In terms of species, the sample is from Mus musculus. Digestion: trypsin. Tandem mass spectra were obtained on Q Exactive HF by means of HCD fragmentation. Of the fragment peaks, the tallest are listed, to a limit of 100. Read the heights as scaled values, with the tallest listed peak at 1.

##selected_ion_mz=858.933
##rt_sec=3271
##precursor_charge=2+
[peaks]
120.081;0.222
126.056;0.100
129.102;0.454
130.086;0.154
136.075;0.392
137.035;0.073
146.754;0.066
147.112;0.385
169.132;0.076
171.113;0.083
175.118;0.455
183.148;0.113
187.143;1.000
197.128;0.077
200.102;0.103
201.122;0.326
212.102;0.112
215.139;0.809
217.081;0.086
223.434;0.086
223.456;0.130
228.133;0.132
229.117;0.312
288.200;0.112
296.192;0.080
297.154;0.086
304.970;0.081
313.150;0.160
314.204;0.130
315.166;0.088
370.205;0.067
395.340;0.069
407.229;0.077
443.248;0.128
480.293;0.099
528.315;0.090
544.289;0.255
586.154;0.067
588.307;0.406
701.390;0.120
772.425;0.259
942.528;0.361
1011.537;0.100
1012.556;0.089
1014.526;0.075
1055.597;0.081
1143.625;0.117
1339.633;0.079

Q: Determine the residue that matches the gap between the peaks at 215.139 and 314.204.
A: The gap equals 99.065 and corresponds to valine (V), which has a residue mass of 99.068.

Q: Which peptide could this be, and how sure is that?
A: {"TIVEMENSGLVHM(+15.99)LK": 0.99}

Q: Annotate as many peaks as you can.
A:
147.112  y1
407.229  y3
544.289  y4
1014.526  y9
215.139  b2
314.204  b3
443.248  b4
129.102  y1-H2O
130.086  y1-NH3
480.293  y4-CH4SO
197.128  b2-H2O
296.192  b3-H2O
187.143  a2

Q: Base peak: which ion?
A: mz=187.143; ion=a2; description=the first 2 residues (TI), charge 1+, minus CO

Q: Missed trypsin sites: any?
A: No, none.

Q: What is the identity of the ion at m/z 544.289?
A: m/z 544.289 is labelled y4, which refers to the last 4 residues (HMLK), charge 1+.